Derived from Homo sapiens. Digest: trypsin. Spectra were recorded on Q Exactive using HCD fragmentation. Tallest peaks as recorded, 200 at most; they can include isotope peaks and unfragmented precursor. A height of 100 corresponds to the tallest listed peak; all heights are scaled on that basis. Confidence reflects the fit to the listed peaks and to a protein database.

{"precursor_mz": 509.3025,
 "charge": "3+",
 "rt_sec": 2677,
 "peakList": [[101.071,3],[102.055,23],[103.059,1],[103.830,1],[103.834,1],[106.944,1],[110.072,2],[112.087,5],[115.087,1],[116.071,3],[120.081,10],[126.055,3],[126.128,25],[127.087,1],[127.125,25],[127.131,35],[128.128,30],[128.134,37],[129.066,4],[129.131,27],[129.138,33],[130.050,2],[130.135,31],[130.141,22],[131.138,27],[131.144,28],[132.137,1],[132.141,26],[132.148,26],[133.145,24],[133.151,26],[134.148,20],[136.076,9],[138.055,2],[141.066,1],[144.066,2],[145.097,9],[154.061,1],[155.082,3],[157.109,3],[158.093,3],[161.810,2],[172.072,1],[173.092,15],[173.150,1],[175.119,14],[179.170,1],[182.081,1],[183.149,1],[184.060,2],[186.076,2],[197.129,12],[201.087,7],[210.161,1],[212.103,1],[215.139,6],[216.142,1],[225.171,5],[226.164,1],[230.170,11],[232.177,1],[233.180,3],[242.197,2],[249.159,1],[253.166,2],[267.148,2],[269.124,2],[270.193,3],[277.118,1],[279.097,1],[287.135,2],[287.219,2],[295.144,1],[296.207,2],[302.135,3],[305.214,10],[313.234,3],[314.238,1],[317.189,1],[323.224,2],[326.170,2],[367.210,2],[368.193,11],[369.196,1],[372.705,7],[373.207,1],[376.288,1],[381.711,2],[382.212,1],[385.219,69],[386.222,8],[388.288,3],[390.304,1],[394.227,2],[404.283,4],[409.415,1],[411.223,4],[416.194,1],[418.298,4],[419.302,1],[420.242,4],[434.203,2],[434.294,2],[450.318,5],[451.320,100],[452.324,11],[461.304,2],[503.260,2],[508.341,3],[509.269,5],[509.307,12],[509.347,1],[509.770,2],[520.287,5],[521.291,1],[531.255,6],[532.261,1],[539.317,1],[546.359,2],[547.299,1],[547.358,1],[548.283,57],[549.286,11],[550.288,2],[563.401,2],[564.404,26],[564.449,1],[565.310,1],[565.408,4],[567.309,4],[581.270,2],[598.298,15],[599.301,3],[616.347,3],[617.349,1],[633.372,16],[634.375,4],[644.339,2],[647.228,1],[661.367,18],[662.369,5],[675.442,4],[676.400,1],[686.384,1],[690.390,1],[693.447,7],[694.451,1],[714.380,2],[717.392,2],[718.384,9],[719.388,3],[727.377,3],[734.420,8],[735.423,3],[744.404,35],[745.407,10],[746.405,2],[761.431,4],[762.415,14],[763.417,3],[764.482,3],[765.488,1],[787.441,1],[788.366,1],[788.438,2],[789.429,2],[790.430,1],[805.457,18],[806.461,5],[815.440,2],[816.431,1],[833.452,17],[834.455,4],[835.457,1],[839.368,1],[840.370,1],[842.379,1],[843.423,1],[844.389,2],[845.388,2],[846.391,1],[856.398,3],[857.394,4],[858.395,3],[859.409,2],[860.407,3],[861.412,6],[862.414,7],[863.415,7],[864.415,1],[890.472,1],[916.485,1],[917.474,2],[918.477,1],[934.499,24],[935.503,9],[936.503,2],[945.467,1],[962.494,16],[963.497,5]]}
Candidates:
- RLDYITAEIK(tmtpro) (99%)
Elemental formula: C63[13C]7H117N15[15N]2O20
Precursor error: +1.3 ppm
Protein: Prefoldin subunit 6 (PFDN6, O15212)
Species: Homo sapiens
Precursor neutral mass: 1524.886 Da
Labelled peaks: 102.055 imm E, 103.059 imm E isotope, 112.087 imm R-NH3, 126.128 reporter ion, 127.125 reporter ion, 127.131 reporter ion, 128.128 reporter ion, 128.134 reporter ion, 129.131 reporter ion, 129.138 reporter ion, 130.135 reporter ion, 130.141 reporter ion, 131.138 reporter ion, 131.144 reporter ion, 132.137 reporter ion, 132.141 reporter ion, 132.148 reporter ion, 133.145 reporter ion, 133.151 reporter ion, 134.148 reporter ion, 136.076 imm Y, 145.097 TA-CO internal, 155.082 TA-H2O internal, 173.092 TA internal, 197.129 IT-H2O internal, 201.087 AE internal, 215.139 IT internal, 216.142 IT internal isotope, 226.164 y1++, 242.197 a2+, 253.166 b2-NH3+, 270.193 b2+, 279.097 DY internal, 302.135 TAE internal, 305.214 cleaved tag, 367.210 b3-H2O+, 368.193 b3-NH3+, 369.196 b3-NH3+ isotope, 372.705 b6-H2O++, 373.207 b6-H2O++ isotope, 381.711 b6++, 382.212 b6++ isotope, 385.219 b3+, 386.222 b3+ isotope, 434.294 y1-NH3+, 451.320 y1+, 452.324 y1+ isotope, 520.287 a4+, 521.291 a4+ isotope, 531.255 b4-NH3+, 532.261 b4-NH3+ isotope, 548.283 b4+, 549.286 b4+ isotope, 550.288 b4+ 2nd isotope, 564.404 y2+, 565.408 y2+ isotope, 633.372 a5+, 634.375 a5+ isotope, 644.339 b5-NH3+, 661.367 b5+, 662.369 b5+ isotope, 675.442 y3-H2O+, 676.400 y9-H2O++, 693.447 y3+, 694.451 y3+ isotope, 734.420 a6+, 735.423 a6+ isotope, 744.404 b6-H2O+, 745.407 b6-H2O+ isotope, 746.405 b6-H2O+ 2nd isotope, 762.415 b6+, 763.417 b6+ isotope, 764.482 y4+, 765.488 y4+ isotope, 805.457 a7+, 806.461 a7+ isotope, 815.440 b7-H2O+, 816.431 b7-NH3+, 833.452 b7+, 834.455 b7+ isotope, 835.457 b7+ 2nd isotope, 934.499 a8+, 935.503 a8+ isotope, 936.503 a8+ 2nd isotope, 945.467 b8-NH3+, 962.494 b8+, 963.497 b8+ isotope